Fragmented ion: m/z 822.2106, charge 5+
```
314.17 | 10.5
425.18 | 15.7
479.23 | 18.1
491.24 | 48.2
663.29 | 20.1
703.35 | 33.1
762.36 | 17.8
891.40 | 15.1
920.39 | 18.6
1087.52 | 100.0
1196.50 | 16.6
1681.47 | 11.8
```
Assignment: YNFVTPLTHM[Oxidation]VVTKPEGQEQFQVAEKPVEVGDGMQR with an M+2 precursor (50%) or YNFVTPLTH[Oxidation]MVVTKPEGQEQFQVAEKPVEVGDGMQR with an M+2 precursor (5%)
Precursor neutral mass: 4106.017 Da (M+2 peak)
Fragment matches (best match):
  425.18 b3
  491.24 y4
  663.29 y6
  762.36 y7
  891.40 y8
  1087.52 y10

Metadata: The digestion used trypsin. The instrument used was Q Exactive Plus.